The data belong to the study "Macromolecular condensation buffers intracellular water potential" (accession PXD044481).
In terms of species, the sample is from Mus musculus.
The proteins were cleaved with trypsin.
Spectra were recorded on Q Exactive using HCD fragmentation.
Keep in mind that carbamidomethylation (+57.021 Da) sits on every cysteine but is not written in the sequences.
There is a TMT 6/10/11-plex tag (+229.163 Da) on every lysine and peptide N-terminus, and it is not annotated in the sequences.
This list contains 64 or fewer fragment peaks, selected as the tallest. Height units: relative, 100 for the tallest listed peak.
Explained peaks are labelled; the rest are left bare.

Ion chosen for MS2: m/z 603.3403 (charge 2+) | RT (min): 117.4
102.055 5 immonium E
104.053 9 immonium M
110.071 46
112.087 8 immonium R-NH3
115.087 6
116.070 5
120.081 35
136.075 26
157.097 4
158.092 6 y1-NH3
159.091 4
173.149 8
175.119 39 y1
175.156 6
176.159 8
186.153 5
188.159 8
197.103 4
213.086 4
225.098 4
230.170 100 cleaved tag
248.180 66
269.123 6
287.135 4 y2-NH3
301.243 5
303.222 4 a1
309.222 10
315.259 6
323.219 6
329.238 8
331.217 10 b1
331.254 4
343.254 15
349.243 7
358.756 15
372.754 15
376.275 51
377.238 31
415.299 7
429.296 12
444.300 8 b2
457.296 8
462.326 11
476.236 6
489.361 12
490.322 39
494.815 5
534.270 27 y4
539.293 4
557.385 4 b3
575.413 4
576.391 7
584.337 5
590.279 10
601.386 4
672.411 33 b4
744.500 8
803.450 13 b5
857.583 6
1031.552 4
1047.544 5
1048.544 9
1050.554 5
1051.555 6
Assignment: TILDMVER
Reliability: 0.99
Other candidates: -
Modifications: only the fixed ones; Chemical formula: C49[13C]4H93N12[15N]O16S; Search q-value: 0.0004; From protein: Lysine-specific demethylase 4B (Kdm4b, Q91VY5); Position in protein: 156-163; Protein's organism: Mus musculus; Stretches of unproven order: V6-E7